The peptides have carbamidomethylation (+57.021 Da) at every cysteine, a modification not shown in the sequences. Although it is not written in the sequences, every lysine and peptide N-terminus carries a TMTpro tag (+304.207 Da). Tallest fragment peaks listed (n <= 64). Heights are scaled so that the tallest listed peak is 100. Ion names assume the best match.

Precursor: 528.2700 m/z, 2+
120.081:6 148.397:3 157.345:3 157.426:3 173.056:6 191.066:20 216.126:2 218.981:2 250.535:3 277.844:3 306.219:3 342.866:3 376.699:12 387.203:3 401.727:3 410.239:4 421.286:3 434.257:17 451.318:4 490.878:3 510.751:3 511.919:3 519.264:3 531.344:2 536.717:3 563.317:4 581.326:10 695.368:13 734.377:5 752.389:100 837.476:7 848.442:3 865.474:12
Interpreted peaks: {"y2+ +GD": 191.066, "b1+ +E": 434.257, "b2+ +F": 581.326, "b3+ +N": 695.368, "b4+ +G": 752.389, "b5+ +L": 865.474, "y2-H2O+": 173.056, "b2-H2O+": 563.317, "b4-H2O+": 734.377, "b5-NH3+": 848.442, "a5+": 837.476, "p-H2O++": 519.264, "imm(F)": 120.081}
Match: EFNGLGD
How sure: 98%
Molecular formula: C40[13C]7H71N9[15N]2O16 | Theoretical neutral mass: 1054.5256 Da | Bond coverage: 5 of 6 | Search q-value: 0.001 | Protein match: ADP/ATP translocase 1 (Slc25a4, P48962) | Protein positions: 153-159 | Cleavage: one end was not made by the enzyme | Stretches of unproven order: G6-D7

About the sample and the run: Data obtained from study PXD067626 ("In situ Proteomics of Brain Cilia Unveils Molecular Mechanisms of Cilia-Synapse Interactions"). Organism of origin: Mus musculus. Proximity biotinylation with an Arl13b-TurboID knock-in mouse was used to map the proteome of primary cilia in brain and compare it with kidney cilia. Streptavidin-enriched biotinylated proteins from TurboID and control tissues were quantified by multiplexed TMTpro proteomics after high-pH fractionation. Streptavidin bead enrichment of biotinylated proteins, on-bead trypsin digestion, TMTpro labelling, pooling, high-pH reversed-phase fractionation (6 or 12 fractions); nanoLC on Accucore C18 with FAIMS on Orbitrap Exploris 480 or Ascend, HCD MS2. Sample conditions: extract: streptavidin-enriched biotinylated proteins; fraction: fraction 12. Protease used: trypsin. Fragment ions were generated by HCD.